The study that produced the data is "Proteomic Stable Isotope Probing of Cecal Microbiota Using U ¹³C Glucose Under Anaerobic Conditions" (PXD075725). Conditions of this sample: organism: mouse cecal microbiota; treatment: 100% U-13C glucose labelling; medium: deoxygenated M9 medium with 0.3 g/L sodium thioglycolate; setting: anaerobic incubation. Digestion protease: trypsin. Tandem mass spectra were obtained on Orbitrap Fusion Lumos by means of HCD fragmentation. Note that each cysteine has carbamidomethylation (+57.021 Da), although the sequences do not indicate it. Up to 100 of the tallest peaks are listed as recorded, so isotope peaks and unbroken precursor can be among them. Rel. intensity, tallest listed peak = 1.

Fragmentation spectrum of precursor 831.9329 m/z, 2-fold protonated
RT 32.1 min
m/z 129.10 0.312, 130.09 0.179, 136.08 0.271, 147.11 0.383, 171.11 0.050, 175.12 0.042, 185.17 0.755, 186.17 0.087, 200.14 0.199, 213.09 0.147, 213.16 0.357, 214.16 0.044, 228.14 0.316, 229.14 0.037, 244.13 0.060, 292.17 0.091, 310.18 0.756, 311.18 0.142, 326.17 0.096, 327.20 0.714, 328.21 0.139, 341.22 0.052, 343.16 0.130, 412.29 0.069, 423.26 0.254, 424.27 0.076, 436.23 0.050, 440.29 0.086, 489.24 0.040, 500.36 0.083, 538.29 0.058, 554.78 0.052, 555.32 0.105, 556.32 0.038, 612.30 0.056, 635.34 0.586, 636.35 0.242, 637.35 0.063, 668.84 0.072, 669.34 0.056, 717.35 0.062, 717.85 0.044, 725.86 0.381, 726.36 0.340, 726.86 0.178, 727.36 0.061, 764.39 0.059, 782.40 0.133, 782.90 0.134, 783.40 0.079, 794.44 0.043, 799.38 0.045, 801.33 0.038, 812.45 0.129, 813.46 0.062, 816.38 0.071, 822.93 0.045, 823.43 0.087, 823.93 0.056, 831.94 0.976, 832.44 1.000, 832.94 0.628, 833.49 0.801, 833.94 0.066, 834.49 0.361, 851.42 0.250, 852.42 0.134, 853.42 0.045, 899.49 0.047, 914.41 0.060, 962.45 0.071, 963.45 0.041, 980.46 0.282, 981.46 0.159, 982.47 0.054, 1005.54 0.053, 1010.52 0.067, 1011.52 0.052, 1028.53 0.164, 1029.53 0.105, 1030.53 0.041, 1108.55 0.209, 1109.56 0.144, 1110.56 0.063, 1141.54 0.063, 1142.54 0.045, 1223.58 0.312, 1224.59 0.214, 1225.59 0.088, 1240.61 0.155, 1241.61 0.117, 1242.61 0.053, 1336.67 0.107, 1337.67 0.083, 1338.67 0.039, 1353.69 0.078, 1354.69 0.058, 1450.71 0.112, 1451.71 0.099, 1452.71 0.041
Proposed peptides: {"VINLDKESEPDIYK": "99%"}
PTMs: none; Molecular formula: C74H119N17O26; Bond coverage: 13 of 13; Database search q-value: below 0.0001; Neutral mass: 1661.851 Da
Interpreted peaks: 129.10 -> y1-18, 130.09 -> y1-17, 136.08 -> immonium Y, 147.11 -> y1, 185.17 -> a2, 186.17 -> a2 isotope, 200.14 -> int(IN-28), 213.09 -> int(PD), 213.16 -> b2, 214.16 -> b2 isotope, 228.14 -> int(IN), 229.14 -> int(IN) isotope, 244.13 -> int(DK), 292.17 -> y2-18, 310.18 -> y2, 311.18 -> y2 isotope, 326.17 -> int(PDI), 327.20 -> b3, 328.21 -> b3 isotope, 341.22 -> int(INL), 343.16 -> int(NLD), 412.29 -> a4, 423.26 -> y3, 424.27 -> y3 isotope, 440.29 -> b4, 489.24 -> int(PDIY), 538.29 -> y4, 554.78 -> y9^2+, 555.32 -> b5, 556.32 -> b5 isotope, 612.30 -> y10^2+, 635.34 -> y5, 636.35 -> y5 isotope, 637.35 -> y5 2nd isotope, 668.84 -> y11^2+, 669.34 -> y11^2+ isotope, 717.35 -> y12-17^2+, 717.85 -> y12-17^2+ isotope, 725.86 -> y12^2+, 726.36 -> y12^2+ isotope, 726.86 -> y12^2+ 2nd isotope, 727.36 -> y12^2+ 3rd isotope, 764.39 -> y6, 782.40 -> y13^2+, 782.90 -> y13^2+ isotope, 783.40 -> y13^2+ 2nd isotope, 794.44 -> b7-18, 812.45 -> b7, 813.46 -> b7 isotope, 822.93 -> precursor-18^2+, 823.43 -> precursor-17^2+, 823.93 -> precursor-17^2+ isotope, 831.94 -> precursor^2+, 832.44 -> precursor^2+ isotope, 832.94 -> precursor^2+ 2nd isotope, 851.42 -> y7, 852.42 -> y7 isotope, 853.42 -> y7 2nd isotope, 899.49 -> b8, 962.45 -> y8-18, 963.45 -> y8-18 isotope, 980.46 -> y8, 981.46 -> y8 isotope, 982.47 -> y8 2nd isotope, 1010.52 -> b9-18, 1011.52 -> b9-18 isotope, 1028.53 -> b9, 1029.53 -> b9 isotope, 1030.53 -> b9 2nd isotope, 1108.55 -> y9, 1109.56 -> y9 isotope, 1110.56 -> y9 2nd isotope, 1223.58 -> y10, 1224.59 -> y10 isotope, 1225.59 -> y10 2nd isotope, 1240.61 -> b11, 1241.61 -> b11 isotope, 1242.61 -> b11 2nd isotope, 1336.67 -> y11, 1337.67 -> y11 isotope, 1338.67 -> y11 2nd isotope, 1353.69 -> b12, 1354.69 -> b12 isotope, 1450.71 -> y12, 1451.71 -> y12 isotope, 1452.71 -> y12 2nd isotope